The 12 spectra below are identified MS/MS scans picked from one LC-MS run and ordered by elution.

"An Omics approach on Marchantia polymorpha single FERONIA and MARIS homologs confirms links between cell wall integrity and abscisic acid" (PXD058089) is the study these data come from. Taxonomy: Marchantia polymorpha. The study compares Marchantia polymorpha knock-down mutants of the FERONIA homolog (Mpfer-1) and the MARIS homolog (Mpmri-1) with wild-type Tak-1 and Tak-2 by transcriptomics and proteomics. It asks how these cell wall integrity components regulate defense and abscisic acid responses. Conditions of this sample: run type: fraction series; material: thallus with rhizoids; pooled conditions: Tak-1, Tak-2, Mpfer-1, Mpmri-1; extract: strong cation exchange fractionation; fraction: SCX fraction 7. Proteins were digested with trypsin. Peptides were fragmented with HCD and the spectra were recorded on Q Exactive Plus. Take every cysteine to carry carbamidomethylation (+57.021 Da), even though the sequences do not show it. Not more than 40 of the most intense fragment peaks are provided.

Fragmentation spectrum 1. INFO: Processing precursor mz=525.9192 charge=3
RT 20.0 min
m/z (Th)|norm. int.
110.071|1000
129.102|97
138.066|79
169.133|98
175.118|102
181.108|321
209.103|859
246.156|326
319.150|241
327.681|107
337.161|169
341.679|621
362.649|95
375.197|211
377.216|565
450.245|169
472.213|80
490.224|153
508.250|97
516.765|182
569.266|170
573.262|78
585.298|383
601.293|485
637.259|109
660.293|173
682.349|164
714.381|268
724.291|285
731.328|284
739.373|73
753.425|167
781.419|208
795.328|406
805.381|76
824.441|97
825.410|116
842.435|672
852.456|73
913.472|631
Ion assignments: y4 375.197; y5 490.224; y6 637.259; y7 724.291; y7^2 362.649; y8 795.328; b5 585.298; b6 682.349; b6^2 341.679; b7 781.419; b8 852.456; y1-H2O 129.102; y5-H2O 472.213; y6-CH4SO 573.262; y7-CH4SO 660.293; y8-CH4SO 731.328; a7 753.425
Peptide: IGREEPVASM[Oxidation]DNGGK
Estimated probability: 0.99
Probable co-eluting peptide: HAQLPEEAR, 2+, precursor 525.77. Ions: y1 175.118; b2 209.103; y2 246.156; b3 337.161; b4 450.245; y5 601.293; y6 714.381; b7 805.381; y7 842.435; y8 913.472

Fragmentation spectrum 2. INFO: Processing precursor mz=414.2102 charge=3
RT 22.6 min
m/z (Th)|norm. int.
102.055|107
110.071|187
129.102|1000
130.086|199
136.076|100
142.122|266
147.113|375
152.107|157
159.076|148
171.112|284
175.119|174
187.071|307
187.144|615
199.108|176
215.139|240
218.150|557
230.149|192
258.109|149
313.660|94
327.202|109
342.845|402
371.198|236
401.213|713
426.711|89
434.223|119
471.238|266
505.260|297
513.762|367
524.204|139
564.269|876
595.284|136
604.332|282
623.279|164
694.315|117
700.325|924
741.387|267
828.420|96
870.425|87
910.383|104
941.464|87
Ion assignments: y1 147.113; y2 218.150; y4 434.223; y5 505.260; y6 604.332; y7 741.387; y8 870.425; y9 941.464; y9^2 471.238; y11^2 564.269; b2 171.112; y1-H2O 129.102; y1-NH3 130.086; y8-H2O^2 426.711; internal GEA 258.109; Imm-E 102.055; Imm-H 110.071
Peptide: IGEAEHVASEAK
Estimated probability: 0.99

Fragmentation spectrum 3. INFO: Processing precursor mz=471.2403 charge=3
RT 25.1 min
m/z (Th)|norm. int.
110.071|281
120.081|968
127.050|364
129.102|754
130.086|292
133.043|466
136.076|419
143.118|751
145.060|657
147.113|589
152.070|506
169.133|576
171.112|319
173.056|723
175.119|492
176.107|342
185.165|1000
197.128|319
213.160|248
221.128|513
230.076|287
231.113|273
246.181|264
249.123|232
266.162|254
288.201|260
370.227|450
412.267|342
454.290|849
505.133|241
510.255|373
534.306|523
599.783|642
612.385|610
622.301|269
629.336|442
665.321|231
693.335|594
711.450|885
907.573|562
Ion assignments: y1 147.113; y3 412.267; y5 612.385; y6 711.450; y8 907.573; y8^2 454.290; y9^2 534.306; b2 173.056; b3 230.076; b5 505.133; y1-H2O 129.102; y1-NH3 130.086; a2 145.060; Imm-H 110.071; Imm-C(cam) 133.043
Peptide: DGGDCPVVSIHKK
Estimated probability: 0.99
Organism: Marchantia polymorpha

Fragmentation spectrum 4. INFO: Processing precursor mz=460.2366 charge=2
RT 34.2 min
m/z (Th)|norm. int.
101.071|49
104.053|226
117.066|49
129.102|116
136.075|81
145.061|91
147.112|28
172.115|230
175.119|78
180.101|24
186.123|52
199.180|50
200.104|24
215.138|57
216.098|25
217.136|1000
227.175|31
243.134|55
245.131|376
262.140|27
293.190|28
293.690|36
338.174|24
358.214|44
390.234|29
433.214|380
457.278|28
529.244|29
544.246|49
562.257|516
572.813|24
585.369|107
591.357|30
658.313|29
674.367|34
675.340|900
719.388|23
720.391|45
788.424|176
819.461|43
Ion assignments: y1 175.119; y4 433.214; y5 562.257; y6 675.340; y6^2 338.174; y7 788.424; b2 245.131; b3 358.214; y5-H2O 544.246; y6-NH3 658.313; a2 217.136; internal GS-CO 117.066; internal GS 145.061; internal LL-CO 199.180; internal LE-CO 215.138; internal LL 227.175; internal LE 243.134; Imm-M 104.053
Peptide: MLLEGSNR
Estimated probability: 0.99
Organism: Marchantia polymorpha

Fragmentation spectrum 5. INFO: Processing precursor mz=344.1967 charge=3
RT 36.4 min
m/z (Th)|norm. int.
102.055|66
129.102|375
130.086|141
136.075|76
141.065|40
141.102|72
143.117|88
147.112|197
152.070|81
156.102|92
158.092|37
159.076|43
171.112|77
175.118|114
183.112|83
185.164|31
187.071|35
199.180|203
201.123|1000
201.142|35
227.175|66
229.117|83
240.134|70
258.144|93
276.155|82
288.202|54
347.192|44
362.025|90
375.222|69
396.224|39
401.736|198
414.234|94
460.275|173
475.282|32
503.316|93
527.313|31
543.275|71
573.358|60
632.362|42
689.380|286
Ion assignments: y1 147.112; y2 276.155; y3 375.222; y4 503.316; y5 632.362; y6 689.380; y7^2 401.736; b2 229.117; y1-H2O 129.102; y1-NH3 130.086; y2-H2O 258.144; a2 201.123; internal LG-CO 143.117; internal GE-CO 159.076; internal LG 171.112; internal GE 187.071; internal IL-CO 199.180; internal IL 227.175; internal GEKV 414.234; Imm-E 102.055
Peptide: DILGEKVEK
Estimated probability: 0.99

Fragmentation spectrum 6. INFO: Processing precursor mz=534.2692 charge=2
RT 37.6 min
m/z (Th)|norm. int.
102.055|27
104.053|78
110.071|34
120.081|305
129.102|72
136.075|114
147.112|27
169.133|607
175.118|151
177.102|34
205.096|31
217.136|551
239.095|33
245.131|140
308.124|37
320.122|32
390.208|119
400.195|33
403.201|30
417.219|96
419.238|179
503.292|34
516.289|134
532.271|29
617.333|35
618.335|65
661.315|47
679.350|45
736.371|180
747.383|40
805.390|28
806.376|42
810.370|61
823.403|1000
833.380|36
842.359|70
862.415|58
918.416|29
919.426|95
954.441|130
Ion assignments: y1 175.118; y3 417.219; y4 516.289; y5 679.350; y6 736.371; y7 823.403; y8 954.441; b2 245.131; y3-NH3 400.195; y7-H2O 805.390; y7-NH3 806.376; y7-H2O^2 403.201; a2 217.136; internal SGY 308.124; Imm-M 104.053; Imm-Y 136.075
Peptide: LMSGYVNQR
Estimated probability: 0.99

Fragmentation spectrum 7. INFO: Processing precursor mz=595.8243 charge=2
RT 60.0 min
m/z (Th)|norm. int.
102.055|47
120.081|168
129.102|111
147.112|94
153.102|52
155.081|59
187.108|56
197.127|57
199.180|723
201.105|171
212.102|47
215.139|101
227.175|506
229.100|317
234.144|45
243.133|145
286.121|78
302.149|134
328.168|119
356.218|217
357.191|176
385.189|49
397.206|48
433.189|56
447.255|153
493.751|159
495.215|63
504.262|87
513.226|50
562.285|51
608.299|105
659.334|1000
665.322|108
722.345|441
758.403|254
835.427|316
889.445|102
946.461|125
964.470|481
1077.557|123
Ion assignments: y1 147.112; y2 234.144; y3 397.206; y5 608.299; y6 665.322; y7 722.345; y8 835.427; y9 964.470; y10 1077.557; b2 227.175; b3 356.218; y1-H2O 129.102; y9-H2O 946.461; a2 199.180; internal GP 155.081; internal PN 212.102; internal LE-CO 215.139; internal LE 243.133; Imm-E 102.055
Peptide: ILELGGPNYSK
Estimated probability: 0.99
Organism: Marchantia polymorpha

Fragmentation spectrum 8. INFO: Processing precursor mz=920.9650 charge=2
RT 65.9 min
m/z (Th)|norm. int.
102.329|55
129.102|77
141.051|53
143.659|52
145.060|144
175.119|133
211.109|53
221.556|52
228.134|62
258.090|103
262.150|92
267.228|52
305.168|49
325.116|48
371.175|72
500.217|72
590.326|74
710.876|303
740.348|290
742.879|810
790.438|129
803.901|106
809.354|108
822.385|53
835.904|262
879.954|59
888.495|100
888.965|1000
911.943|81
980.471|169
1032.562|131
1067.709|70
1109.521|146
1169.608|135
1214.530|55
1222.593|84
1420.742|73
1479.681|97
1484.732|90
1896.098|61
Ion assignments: y1 175.119; y6 590.326; y8 790.438; y10 1032.562; y11 1169.608; y14 1484.732; y14^2 742.879; y16^2 835.904; b3 228.134; b8 809.354; y14-CH4SO 1420.742; y14-CH4SO^2 710.876; p-CH4SO^2 888.965; p-H2O^2 911.943
Peptide: AVGEPM[Oxidation]AHLESIASSAVR
Estimated probability: 0.90

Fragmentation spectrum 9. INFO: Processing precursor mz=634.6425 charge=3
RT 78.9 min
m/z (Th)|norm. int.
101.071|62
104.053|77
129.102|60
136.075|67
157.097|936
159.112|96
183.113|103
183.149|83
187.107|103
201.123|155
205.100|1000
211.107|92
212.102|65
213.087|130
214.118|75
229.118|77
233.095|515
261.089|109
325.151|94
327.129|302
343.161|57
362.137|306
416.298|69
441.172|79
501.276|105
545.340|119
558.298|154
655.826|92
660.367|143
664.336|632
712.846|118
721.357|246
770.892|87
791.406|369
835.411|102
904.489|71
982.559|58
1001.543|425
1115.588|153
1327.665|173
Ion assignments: y3 416.298; y4 545.340; y5 660.367; y6 791.406; y7 904.489; y8 1001.543; y8^2 501.276; y9 1115.588; y9^2 558.298; y11 1327.665; y11^2 664.336; y12^2 721.357; y13^2 770.892; y14^2 835.411; b2 233.095; b3 362.137; y1-H2O 129.102; y11-NH3^2 655.826; y12-NH3^2 712.846; a2 205.100; internal EV-CO 201.123; internal EV-H2O 211.107; internal NP 212.102; internal PD 213.087; internal VN 214.118; internal EV 229.118; internal ME 261.089; internal EVN-H2O 325.151; internal NPD 327.129; internal EVN 343.161; internal NPDN 441.172; Imm-M 104.053
Peptide: TMEVNPDNPIMDELRK
Estimated probability: 0.99
Organism: Marchantia polymorpha

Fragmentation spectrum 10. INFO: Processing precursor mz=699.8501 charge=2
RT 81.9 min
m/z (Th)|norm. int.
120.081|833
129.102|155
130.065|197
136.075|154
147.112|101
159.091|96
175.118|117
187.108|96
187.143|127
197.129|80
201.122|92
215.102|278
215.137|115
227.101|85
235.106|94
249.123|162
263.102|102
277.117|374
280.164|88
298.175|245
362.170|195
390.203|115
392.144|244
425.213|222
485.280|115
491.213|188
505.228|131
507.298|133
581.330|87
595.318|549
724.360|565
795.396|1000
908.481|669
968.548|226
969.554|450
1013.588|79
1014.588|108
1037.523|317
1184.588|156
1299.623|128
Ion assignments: y1 175.118; y3 425.213; y5 595.318; y6 724.360; y7 795.396; y8 908.481; y9 1037.523; y10 1184.588; y11 1299.623; b2 215.102; b3 362.170; b4 491.213; a2 187.108; internal DF-CO 235.106; internal FE-CO 249.123; internal DF 263.102; internal FE 277.117; internal FEL 390.203; internal DFE 392.144; internal DFEL 505.228; Imm-F 120.081; Imm-Y 136.075
Peptide: VDFELAEGIYSR
Estimated probability: 0.99
Organism: Marchantia polymorpha

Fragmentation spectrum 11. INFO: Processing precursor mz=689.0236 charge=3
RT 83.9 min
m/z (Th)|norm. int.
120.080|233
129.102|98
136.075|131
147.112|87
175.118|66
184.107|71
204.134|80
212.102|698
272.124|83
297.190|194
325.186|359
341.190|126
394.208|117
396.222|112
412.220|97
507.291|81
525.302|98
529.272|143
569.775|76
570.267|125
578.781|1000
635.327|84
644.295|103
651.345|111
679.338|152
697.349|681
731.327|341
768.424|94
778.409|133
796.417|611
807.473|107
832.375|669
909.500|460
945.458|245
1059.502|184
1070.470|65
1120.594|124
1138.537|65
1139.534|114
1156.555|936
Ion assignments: y1 147.112; y2 204.134; y3 341.190; y5 529.272; y6 644.295; y7 731.327; y8 832.375; y9 945.458; y10 1059.502; y11 1156.555; y11^2 578.781; y12^2 635.327; b3 212.102; b4 325.186; b5 412.220; b6 525.302; b8 697.349; b9 796.417; b10 909.500; b12 1120.594; y1-H2O 129.102; y11-H2O 1138.537; y11-NH3 1139.534; y11-H2O^2 569.775; y11-NH3^2 570.267; b5-H2O 394.208; b6-H2O 507.291; b8-H2O 679.338; b9-H2O 778.409; a3 184.107; a4 297.190; a9 768.424; internal GDV 272.124
Peptide: PGGLSLGDVIPNITSDSTHGK
Estimated probability: 0.99
Organism: Marchantia polymorpha

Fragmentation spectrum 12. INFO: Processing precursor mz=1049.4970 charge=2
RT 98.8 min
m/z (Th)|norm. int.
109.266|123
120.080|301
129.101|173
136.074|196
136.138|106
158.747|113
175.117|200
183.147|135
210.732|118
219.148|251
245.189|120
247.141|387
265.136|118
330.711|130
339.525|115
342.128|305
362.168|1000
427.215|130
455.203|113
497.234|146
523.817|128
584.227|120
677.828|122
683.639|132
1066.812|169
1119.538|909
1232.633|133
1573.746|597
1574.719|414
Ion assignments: y9 1119.538; y10 1232.633; y13 1573.746; b2 247.141; b3 362.168; y1-H2O 129.101; a2 219.148; internal PED 342.128; Imm-F 120.080; Imm-Y 136.074
Peptide: VFDYPEDIPYFAEFFAK
Estimated probability: 0.90
Organism: Marchantia polymorpha